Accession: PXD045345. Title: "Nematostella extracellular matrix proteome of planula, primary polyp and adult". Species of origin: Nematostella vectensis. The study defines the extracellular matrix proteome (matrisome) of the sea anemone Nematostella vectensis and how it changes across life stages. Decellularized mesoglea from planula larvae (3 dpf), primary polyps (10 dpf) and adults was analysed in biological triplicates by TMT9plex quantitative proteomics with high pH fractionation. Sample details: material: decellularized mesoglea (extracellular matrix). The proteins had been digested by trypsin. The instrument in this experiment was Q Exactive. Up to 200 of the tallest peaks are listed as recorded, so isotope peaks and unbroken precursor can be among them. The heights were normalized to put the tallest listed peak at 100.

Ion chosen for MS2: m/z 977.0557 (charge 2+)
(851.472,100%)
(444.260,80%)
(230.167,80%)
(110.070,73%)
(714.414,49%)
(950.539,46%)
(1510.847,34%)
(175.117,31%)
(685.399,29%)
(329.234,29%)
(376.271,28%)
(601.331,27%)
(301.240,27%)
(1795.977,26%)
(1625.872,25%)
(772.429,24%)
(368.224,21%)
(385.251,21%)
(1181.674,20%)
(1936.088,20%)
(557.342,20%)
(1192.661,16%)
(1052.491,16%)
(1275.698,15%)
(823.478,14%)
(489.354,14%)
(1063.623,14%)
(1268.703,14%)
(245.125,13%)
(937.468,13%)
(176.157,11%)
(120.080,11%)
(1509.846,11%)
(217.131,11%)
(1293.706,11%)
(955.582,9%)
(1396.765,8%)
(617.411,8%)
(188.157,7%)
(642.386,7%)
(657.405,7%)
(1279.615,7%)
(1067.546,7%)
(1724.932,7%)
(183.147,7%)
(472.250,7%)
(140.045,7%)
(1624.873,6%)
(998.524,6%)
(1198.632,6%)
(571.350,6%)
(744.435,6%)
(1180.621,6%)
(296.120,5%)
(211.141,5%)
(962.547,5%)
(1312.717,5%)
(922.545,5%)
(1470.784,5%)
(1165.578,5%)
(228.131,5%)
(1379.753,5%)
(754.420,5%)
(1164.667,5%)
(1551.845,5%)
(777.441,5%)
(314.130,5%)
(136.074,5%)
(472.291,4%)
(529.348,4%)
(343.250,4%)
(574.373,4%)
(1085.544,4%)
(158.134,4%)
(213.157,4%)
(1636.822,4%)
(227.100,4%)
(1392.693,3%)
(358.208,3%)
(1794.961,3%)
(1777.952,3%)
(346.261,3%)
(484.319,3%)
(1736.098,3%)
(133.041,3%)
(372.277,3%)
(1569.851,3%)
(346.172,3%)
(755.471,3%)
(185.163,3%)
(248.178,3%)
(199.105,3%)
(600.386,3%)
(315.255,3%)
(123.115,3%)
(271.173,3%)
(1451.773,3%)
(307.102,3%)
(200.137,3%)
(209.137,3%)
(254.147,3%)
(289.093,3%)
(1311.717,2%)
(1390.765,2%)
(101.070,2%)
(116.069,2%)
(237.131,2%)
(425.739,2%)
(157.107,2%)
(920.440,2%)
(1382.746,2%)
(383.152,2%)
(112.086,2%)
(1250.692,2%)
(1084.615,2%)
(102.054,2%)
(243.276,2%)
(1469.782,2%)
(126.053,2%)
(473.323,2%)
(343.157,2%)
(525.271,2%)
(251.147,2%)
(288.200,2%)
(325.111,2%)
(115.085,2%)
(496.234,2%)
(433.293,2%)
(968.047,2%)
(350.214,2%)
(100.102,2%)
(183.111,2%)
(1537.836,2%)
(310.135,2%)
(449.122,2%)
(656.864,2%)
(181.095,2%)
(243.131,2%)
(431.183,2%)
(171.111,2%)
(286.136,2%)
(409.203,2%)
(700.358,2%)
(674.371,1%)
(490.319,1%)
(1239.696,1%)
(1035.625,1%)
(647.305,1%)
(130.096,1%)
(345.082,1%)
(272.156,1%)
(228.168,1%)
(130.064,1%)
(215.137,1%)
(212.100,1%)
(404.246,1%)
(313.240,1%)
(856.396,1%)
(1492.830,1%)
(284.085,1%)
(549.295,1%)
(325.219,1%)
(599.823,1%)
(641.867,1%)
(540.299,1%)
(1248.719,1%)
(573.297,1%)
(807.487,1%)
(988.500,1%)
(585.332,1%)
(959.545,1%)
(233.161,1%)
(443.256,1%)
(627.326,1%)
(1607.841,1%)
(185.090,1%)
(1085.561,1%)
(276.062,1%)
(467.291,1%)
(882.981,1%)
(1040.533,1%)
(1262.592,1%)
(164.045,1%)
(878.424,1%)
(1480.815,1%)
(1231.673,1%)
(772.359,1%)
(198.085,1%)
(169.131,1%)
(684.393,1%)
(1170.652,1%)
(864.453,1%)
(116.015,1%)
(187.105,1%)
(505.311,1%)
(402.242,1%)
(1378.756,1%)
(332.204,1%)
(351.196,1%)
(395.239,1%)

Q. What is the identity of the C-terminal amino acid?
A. Arginine, symbol R.

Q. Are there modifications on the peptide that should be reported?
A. Reportable modification: yes; a TMT 6/10/11-plex tag on the N-terminus.

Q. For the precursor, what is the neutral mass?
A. 1952.097 Da, calculated as (m/z − 1.00728) × 2.

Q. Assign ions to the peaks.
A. 175.12 y1+, 288.20 y2+, 385.25 y3+, 484.32 y4+, 571.35 y5+, 642.39 y6+, 755.47 y7+, 955.58 y9+, 1084.62 y10+, 1181.67 y11+, 1268.70 y12+, 1396.77 y13+, 1509.85 y14+, 1624.87 y15+, 329.23 b1+, 444.26 b2+, 557.34 b3+, 685.40 b4+, 772.43 b5+, 998.52 b7+, 1085.56 b8+, 1198.63 b9+, 1311.72 b10+, 1382.75 b11+, 1469.78 b12+, 157.11 y1-H2O+, 271.17 y2-NH3+, 368.22 y3-NH3+, 467.29 y4-NH3+, 1250.69 y12-H2O+, 1378.76 y13-H2O+, 1492.83 y14-NH3+, 1607.84 y15-NH3+, 754.42 b5-H2O+, 851.47 b6-H2O+, 1067.55 b8-H2O+, 1180.62 b9-H2O+, 1293.71 b10-H2O+, 1451.77 b12-H2O+, 301.24 a1+, 529.35 a3+, 657.41 a4+, 744.44 a5+, 968.05 p-H2O++, 183.15 PL-CO internal, 185.09 SP internal, 187.11 SV internal, 199.11 PE-CO internal, 211.14 PL internal, 227.10 PE internal, 254.15 LAS-H2O internal, 272.16 LAS internal, 296.12 SPE-H2O internal, 314.13 SPE internal, 540.30 PESIL internal, 101.07 imm Q, 102.05 imm E, 112.09 imm R-NH3, 230.17 cleaved tag

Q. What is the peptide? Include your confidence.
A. [TMT6plex]-VDLQSPESILASVPLR
P(correct): 99%
Alternatives: none in contention

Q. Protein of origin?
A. HTH HARE-type domain-containing protein (NEMVEDRAFT_v1g240970, A7RVH9), residues 337 to 352.

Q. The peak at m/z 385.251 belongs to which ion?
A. Identity of m/z 385.251: y3+ - the last 3 residues (PLR), charge 1+.